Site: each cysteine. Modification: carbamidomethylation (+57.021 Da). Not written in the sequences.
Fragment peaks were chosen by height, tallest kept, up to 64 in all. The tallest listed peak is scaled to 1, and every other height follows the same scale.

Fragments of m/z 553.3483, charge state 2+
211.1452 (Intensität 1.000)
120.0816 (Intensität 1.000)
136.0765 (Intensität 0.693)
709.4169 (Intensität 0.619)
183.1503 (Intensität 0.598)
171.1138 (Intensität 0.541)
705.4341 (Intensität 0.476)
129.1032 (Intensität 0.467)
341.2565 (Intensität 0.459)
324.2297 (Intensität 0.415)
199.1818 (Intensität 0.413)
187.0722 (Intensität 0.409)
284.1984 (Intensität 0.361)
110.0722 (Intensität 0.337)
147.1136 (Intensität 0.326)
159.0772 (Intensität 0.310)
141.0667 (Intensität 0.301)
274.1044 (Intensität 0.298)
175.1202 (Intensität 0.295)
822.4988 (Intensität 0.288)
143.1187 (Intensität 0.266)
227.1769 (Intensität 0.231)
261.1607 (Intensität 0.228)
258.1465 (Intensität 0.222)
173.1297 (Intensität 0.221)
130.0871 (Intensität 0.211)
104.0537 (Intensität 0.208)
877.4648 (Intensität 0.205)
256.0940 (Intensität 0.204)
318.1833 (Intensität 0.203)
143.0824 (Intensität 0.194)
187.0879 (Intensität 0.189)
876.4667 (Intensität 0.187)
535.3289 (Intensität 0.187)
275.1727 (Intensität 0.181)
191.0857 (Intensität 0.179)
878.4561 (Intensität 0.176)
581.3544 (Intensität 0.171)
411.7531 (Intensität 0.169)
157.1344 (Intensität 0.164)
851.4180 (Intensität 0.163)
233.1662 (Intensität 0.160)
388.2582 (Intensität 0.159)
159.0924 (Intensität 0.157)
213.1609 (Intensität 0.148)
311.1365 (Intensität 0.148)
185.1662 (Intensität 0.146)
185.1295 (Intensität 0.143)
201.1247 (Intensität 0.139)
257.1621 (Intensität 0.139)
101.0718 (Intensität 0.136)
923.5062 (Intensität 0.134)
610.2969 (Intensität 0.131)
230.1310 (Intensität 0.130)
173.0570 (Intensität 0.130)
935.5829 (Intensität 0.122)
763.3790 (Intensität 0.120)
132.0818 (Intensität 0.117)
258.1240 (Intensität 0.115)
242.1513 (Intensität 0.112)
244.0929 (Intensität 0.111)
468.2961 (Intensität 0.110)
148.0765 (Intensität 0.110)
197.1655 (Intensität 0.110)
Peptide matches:
1) VALLGAHVLGR	99%
Modified residues: none | Elemental formula: C50H88N16O12 | Mass error: +4.8 ppm | Explained intensity: 21% | Backbone bonds with an ion: 5 of 10 | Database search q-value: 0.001 | Protein's organism: Candida albicans | Neutral mass: 1104.682 Da | Cleavage: one end was not made by the enzyme | Order taken from the database: V1-A2, G5-A6, H7-G10
Assigned peaks: 110.07 (imm H), 143.12 (a2), 171.11 (b2), 175.12 (y1), 242.15 (int LGA), 284.20 (b3), 318.18 (y6-NH3²⁺), 411.75 (y8²⁺), 468.30 (y9²⁺), 581.35 (y5), 709.42 (y7), 822.50 (y8), 935.58 (y9)

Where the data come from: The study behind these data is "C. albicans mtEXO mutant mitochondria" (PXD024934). Sampled organism(s): Candida albicans. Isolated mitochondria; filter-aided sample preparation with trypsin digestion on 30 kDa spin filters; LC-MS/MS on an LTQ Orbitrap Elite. The protease used was trypsin. The spectra come from LTQ Orbitrap Elite, and fragmentation was by HCD.